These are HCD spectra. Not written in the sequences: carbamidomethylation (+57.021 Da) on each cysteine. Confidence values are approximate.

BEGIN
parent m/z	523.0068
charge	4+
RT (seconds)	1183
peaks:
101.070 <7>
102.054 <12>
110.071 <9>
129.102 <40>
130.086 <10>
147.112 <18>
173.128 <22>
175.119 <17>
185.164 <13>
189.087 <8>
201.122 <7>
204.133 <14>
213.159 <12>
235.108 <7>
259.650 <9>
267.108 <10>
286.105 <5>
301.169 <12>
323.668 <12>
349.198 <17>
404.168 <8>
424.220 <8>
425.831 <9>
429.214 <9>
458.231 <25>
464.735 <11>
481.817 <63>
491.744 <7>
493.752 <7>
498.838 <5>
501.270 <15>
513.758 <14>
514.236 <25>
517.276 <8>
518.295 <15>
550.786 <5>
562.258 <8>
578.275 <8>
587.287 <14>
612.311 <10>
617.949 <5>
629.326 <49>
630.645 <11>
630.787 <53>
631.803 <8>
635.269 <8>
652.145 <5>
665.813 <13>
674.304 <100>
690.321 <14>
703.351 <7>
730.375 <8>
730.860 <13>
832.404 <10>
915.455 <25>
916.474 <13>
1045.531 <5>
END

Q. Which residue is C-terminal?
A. R, that is, arginine.

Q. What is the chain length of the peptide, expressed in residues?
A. Residue count: 18.

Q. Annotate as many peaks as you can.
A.
ion	m/z
imm. Q	101.070
imm. E	102.054
a(2)	173.128
y(1)	175.119
b(2)	201.122
y(7)^2	458.231
b(5)	501.270
y(8)-NH3^2	514.236
y(4)	562.258
y(9)-H2O^2	578.275
b(6)	629.326
y(10)^2	630.787
y(11)^2	674.304
y(12)^2	730.860
y(7)	915.455
b(9)	916.474
b(10)	1045.531

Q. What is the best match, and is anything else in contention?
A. SLKN(deam)GQISSEEPKQEEER (0.98)

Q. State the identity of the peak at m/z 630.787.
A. The ion y(10)^2 gives the peak at m/z 630.787; it corresponds to the last 10 residues (SEEPKQEEER), charge 2+.

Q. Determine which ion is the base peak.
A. The signal at m/z 674.304 corresponds to y(11)^2, namely the last 11 residues (SSEEPKQEEER), charge 2+.

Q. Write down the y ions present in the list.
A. y1, y4, y7, y10, y11 and y12.